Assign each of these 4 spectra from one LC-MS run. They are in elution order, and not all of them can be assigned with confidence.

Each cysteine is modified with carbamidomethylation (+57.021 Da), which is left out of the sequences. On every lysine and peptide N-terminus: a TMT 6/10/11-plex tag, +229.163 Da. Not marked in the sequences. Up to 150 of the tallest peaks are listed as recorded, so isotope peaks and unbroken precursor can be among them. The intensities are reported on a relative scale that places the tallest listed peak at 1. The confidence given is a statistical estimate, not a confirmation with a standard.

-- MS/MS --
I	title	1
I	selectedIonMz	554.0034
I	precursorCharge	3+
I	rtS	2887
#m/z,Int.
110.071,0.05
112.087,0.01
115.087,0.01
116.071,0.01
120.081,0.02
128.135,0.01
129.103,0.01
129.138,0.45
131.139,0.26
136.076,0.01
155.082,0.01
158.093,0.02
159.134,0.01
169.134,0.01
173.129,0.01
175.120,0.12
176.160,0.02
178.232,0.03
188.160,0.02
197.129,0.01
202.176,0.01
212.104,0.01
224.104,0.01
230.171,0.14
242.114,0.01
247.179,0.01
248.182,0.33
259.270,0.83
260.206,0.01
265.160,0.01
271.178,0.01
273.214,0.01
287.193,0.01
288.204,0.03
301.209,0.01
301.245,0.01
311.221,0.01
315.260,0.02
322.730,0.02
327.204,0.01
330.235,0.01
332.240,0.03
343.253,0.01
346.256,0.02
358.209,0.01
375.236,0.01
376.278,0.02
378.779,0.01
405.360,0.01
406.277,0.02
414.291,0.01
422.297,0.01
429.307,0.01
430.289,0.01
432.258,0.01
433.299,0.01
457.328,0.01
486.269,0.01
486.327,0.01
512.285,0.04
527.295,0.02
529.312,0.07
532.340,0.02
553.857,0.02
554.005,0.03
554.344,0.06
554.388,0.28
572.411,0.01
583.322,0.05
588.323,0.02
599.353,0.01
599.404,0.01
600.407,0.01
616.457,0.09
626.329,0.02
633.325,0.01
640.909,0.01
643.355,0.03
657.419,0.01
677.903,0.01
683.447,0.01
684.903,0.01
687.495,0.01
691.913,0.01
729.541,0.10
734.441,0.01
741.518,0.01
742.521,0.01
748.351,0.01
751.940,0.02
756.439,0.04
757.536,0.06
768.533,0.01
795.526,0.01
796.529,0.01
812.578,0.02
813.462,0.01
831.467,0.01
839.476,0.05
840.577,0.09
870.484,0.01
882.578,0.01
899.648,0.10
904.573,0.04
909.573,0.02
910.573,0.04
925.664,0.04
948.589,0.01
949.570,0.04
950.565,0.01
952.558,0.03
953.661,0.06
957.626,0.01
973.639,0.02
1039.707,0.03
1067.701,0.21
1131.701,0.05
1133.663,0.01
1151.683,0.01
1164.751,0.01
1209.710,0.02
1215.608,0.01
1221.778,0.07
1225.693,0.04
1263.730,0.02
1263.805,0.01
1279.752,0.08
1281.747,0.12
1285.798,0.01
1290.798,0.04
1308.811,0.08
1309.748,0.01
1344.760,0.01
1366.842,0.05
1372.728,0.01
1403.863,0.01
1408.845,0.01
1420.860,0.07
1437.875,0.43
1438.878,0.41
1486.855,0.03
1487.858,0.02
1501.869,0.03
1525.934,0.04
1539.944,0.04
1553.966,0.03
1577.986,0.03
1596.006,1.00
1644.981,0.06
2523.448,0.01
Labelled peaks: 175.120 y1, 288.204 y2, 375.236 y3, 432.258 y4, 529.312 y5, 265.160 y5^2, 643.355 y6, 756.439 y7, 287.193 b1, 322.730 b2^2, 757.536 b3, 904.573 b4, 1131.701 b6, 158.093 y1-NH3, 271.178 y2-NH3, 358.209 y3-NH3, 512.285 y5-NH3, 626.329 y6-NH3, 839.476 y8-CH4SO, 952.558 y9-CH4SO, 840.577 b4-CH4SO, 953.661 b5-CH4SO, 1067.701 b6-CH4SO, 1164.751 b7-CH4SO, 1221.778 b8-CH4SO, 1308.811 b9-CH4SO, 677.903 b9-H2O^2, 734.441 b10-H2O^2, 616.457 a2, 729.541 a3, 554.005 p^3, 112.087 imm(R-NH3), 230.171 whole tag, 128.135 reporter, 129.138 reporter, 131.139 reporter
Candidate: GKLM[+15.9949]INPGSIR
ID confidence: 0.90
Could also be: -
Molecular formula: C67[13C]8H132N18[15N]2O19S
Monoisotopic mass: 1658.9907 Da
Precursor error: -1.4 ppm
Precursor neutral mass: 1658.988 Da
Residues the ladder does not order: none

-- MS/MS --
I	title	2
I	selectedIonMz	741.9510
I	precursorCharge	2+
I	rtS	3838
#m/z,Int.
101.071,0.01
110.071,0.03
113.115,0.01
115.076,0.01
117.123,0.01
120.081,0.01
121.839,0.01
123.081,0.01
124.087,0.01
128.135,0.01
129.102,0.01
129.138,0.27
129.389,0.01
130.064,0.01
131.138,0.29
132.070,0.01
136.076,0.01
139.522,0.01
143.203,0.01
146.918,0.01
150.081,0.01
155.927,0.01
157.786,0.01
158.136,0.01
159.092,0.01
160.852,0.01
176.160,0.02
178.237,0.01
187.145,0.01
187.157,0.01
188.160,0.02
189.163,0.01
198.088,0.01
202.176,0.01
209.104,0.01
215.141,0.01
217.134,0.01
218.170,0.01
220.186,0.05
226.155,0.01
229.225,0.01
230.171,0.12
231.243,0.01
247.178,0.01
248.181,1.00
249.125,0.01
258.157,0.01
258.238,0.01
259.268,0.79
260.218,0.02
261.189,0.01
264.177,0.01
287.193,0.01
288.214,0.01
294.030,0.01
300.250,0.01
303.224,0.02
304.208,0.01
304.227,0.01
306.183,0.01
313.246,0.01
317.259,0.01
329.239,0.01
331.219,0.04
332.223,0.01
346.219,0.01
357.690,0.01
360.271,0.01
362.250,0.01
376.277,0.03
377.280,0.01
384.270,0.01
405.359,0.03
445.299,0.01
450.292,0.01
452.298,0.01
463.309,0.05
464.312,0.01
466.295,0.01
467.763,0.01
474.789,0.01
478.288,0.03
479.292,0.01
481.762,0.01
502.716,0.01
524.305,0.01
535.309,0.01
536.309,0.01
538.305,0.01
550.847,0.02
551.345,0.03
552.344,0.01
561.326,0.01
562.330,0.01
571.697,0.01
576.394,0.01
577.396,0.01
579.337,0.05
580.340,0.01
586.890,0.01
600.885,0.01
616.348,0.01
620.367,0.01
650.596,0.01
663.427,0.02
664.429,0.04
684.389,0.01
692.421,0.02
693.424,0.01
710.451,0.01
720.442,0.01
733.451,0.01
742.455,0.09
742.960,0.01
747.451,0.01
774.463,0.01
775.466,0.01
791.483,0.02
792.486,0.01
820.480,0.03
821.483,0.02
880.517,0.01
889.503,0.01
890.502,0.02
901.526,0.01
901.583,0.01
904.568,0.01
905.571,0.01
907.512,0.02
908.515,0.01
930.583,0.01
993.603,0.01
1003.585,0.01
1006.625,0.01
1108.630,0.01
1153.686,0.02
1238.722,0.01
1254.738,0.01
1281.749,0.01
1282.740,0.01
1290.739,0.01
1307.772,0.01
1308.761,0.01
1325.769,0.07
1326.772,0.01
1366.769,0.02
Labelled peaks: 376.277 y1, 463.309 y2, 576.394 y3, 663.427 y4, 791.483 y5, 904.568 y6, 331.219 b1, 478.288 b2, 579.337 b3, 692.421 b4, 820.480 b5, 907.512 b6, 445.299 y2-H2O, 774.463 y5-NH3, 561.326 b3-H2O, 889.503 b6-H2O, 303.224 a1, 450.292 a2, 551.345 a3, 664.429 a4, 792.486 a5, 101.071 imm(Q), 120.081 imm(F), 230.171 whole tag, 128.135 reporter, 129.138 reporter, 131.138 reporter, 304.227 a1 13C, 332.223 b1 13C, 377.280 y1 13C, 464.312 y2 13C, 479.292 b2 13C, 552.344 a3 13C, 562.330 b3-H2O 13C, 577.396 y3 13C, 580.340 b3 13C, 693.424 b4 13C, 775.466 y5-NH3 13C, 821.483 b5 13C, 905.571 y6 13C, 908.515 b6 13C
Candidate: TFTLQSISK
ID confidence: 0.90
Could also be: -
Molecular formula: C62[13C]8H117N13[15N]2O19
Monoisotopic mass: 1481.8859 Da
Precursor error: +1.0 ppm
Precursor neutral mass: 1481.887 Da
Residues the ladder does not order: none

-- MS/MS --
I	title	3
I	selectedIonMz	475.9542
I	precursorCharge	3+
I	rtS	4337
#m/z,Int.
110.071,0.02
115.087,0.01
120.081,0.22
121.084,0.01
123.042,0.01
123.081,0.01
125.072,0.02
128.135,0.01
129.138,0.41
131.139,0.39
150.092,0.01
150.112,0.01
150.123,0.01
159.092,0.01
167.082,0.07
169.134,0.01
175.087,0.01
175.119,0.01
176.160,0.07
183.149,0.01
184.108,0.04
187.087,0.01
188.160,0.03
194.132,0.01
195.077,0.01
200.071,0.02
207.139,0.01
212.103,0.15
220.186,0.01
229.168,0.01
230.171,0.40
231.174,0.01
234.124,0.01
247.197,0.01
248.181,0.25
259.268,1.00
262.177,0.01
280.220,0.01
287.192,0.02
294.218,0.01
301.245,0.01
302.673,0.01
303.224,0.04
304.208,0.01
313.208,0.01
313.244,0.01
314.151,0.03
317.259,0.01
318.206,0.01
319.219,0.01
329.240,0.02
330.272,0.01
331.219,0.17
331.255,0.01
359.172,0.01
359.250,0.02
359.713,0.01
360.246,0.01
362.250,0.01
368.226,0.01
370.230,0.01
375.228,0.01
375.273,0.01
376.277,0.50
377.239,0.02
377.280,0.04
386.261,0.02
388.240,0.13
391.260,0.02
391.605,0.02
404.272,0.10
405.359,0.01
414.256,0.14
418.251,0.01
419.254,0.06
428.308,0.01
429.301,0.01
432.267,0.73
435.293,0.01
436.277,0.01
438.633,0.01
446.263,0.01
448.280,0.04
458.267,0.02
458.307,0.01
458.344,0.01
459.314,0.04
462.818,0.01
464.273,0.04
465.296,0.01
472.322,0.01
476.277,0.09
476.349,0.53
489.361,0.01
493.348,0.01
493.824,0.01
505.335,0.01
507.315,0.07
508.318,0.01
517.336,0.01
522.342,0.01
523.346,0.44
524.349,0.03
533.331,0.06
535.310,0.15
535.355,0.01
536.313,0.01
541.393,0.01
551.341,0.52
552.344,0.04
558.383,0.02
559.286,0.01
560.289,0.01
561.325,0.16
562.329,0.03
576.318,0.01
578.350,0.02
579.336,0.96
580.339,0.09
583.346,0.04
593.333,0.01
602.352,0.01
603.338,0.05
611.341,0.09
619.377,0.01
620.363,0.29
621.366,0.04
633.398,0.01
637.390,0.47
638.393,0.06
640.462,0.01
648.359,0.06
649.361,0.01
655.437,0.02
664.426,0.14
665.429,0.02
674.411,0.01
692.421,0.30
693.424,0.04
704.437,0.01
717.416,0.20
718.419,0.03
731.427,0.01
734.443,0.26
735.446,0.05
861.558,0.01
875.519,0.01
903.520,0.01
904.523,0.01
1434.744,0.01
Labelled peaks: 376.277 y1, 523.346 y2, 262.177 y2^2, 637.390 y3, 734.443 y4, 331.219 b1, 432.267 b2, 579.336 b3, 692.421 b4, 903.520 b6, 359.250 y1-NH3, 505.335 y2-H2O, 619.377 y3-H2O, 620.363 y3-NH3, 717.416 y4-NH3, 414.256 b2-H2O, 561.325 b3-H2O, 674.411 b4-H2O, 303.224 a1, 404.272 a2, 551.341 a3, 664.426 a4, 875.519 a6, 184.108 int(PN-CO), 212.103 int(PN), 359.172 int(PNF), 120.081 imm(F), 230.171 whole tag, 128.135 reporter, 129.138 reporter, 131.139 reporter, 121.084 imm(F) 13C, 231.174 whole tag 13C, 377.280 y1 13C, 524.349 y2 13C, 552.344 a3 13C, 562.329 b3-H2O 13C, 580.339 b3 13C, 621.366 y3-NH3 13C, 638.393 y3 13C, 665.429 a4 13C, 693.424 b4 13C, 718.419 y4-NH3 13C, 735.446 y4 13C, 904.523 b6 13C
Candidate: TTFLPNFK
ID confidence: 0.99
Could also be: -
Molecular formula: C63[13C]8H110N12[15N]2O16
Monoisotopic mass: 1424.8433 Da
Precursor error: -1.8 ppm
Precursor neutral mass: 1424.841 Da
Residues the ladder does not order: none

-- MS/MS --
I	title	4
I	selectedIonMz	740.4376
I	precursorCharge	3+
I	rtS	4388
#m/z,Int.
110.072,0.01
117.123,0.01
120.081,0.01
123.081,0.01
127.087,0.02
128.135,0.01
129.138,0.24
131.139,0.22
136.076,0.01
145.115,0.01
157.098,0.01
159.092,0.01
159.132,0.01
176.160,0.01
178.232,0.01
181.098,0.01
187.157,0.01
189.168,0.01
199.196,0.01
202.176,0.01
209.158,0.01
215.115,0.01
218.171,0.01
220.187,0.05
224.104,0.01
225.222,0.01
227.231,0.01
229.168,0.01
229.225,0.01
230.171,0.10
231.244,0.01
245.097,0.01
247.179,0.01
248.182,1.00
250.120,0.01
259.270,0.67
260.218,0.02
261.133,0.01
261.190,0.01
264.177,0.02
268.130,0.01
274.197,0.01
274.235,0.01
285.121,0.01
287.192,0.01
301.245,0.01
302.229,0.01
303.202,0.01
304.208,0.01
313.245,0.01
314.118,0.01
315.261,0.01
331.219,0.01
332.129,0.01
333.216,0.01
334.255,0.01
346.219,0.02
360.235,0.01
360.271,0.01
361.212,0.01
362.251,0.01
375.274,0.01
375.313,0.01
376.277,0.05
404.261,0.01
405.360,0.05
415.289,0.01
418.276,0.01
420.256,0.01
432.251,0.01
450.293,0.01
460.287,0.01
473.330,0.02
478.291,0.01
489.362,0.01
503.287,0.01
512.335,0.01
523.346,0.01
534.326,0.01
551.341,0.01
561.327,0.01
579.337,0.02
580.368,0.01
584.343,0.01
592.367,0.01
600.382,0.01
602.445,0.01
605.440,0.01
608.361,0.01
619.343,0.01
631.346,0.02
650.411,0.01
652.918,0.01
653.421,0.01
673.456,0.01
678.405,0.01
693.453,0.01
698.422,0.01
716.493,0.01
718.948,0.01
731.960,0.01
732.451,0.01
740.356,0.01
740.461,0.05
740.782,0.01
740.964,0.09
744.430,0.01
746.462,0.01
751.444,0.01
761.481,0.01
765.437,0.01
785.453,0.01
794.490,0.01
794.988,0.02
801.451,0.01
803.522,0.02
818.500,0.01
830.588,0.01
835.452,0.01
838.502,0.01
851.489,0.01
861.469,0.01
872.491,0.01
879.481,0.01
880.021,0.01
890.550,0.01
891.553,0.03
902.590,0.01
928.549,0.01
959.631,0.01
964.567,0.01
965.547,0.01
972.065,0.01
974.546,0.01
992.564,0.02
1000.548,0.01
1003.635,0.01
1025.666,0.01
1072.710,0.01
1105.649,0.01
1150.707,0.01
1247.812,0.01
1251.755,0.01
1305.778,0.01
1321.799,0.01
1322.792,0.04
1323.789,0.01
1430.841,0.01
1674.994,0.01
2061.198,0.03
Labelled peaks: 376.277 y1, 473.330 y2, 830.588 y3, 959.631 y4, 1072.710 y5, 794.988 y10^2, 361.212 b1, 432.251 b2, 503.287 b3, 631.346 b4, 744.430 b5, 801.451 b6, 872.491 b7, 1000.548 b8, 333.216 a1, 120.081 imm(F), 230.171 whole tag, 128.135 reporter, 129.138 reporter, 131.139 reporter
Candidate: MAAQIGAQFLEKPK
ID confidence: 0.60
Could also be: -
Precursor neutral mass: 2218.291 Da
Likely also present: TFTVSNLIK/2 at m/z 740.96, with 489.362 y2, 579.337 b3, 602.445 y3, 678.405 b4, 765.437 b5, 803.522 y5, 879.481 b6, 902.590 y6, 992.564 b7, 1003.635 y7, 1105.649 b8, 1150.707 y8

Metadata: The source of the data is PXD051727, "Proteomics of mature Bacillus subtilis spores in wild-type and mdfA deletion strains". The sample was sourced from Bacillus subtilis PY79. Conditions of this sample: strain: PY79; material: mature spores; extract: high pH reversed-phase peptide fraction; fraction: 8. The protease here was trypsin. Acquired on Orbitrap Fusion.